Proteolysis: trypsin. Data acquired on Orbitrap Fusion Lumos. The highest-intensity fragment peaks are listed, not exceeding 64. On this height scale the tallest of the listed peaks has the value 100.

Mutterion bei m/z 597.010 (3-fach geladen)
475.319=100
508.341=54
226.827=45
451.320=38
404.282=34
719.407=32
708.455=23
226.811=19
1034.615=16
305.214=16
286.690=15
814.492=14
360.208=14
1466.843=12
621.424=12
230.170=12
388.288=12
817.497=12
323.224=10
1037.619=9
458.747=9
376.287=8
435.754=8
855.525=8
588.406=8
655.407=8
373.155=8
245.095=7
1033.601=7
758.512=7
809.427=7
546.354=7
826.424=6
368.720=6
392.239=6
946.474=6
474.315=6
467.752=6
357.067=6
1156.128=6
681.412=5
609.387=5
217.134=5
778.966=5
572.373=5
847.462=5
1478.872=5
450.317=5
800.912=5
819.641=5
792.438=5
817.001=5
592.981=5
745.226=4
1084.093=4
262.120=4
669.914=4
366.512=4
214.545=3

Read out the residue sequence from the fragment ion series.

The precursor is at m/z 597.010, its charge is 3+, and its neutral mass is 1788.008 Da.

y series, reading in from the C-terminus, initial value water plus a proton (19.018):
y1 451.320: +432.302 = K(+304.21)
y2 508.341: +57.021 = G
y3 621.424: +113.083 = L/I
y4 708.455: +87.031 = S
y5 855.525: +147.070 = F
Last y -> MH+ (whole peptide): 933.49 = a gap, not read here

Start at 1.007 (a proton) and follow the b series from the N-terminus:
b1 404.282: +403.275 = V with the terminal +304.21
b2 475.319: +71.037 = A
b3 572.373: +97.054 = P
b4 719.407: +147.034 = M(+15.99)
b5 847.462: +128.055 = Q

Given the precursor mass, the b ion at 847.462 and the y ion at 855.525 break bonds that are 87.04 apart: S

The spectrum is assigned to [TMTpro]-VAPM[Oxidation]QSFSLGK[TMTpro], calculated mass 1788.010 Da. Caveat: nothing in these steps tells L from I.

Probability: 99%
Explained peaks:
- 245.095: int(PM[Oxidation])
- 305.214: whole tag
- 373.155: int(PM[Oxidation]Q)
- 376.287: a1
- 404.282: b1
- 451.320: y1
- 475.319: b2
- 508.341: y2
- 572.373: b3
- 621.424: y3
- 655.407: b4-CH4SO
- 708.455: y4
- 719.407: b4
- 847.462: b5
- 855.525: y5